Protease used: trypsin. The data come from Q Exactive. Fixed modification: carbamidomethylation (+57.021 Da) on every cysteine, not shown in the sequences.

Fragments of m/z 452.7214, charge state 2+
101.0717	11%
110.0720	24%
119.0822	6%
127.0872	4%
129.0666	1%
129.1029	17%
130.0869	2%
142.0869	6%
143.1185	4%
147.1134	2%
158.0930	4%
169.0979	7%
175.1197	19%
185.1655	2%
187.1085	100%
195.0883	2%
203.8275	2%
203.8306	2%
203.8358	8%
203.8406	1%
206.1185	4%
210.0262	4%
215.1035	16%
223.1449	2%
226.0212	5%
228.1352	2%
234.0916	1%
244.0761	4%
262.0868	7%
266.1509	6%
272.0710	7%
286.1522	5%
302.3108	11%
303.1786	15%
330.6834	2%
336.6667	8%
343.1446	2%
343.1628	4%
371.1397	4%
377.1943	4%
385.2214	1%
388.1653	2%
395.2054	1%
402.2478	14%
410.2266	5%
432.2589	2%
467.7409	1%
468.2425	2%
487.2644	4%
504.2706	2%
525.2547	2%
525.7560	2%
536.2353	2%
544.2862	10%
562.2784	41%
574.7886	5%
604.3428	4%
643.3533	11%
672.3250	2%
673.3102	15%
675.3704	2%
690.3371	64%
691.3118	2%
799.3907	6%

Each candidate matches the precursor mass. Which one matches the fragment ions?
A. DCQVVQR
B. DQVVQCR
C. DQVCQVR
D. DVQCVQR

DVQCVQR, choice D. b and y ions matched: 4 for A, 4 for B, 5 for C and 8 for D.

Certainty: high
Peaks accounted for: {"imm Q": 101.07, "y1-NH3": 158.09, "y1": 175.12, "a2": 187.11, "b2": 215.10, "int VQ": 228.14, "y2-NH3": 286.15, "y2": 303.18, "b3": 343.16, "y3-NH3": 385.22, "int VQC": 388.17, "y6 2+": 395.21, "y3": 402.25, "y4": 562.28, "y5-NH3": 673.31, "y5": 690.34}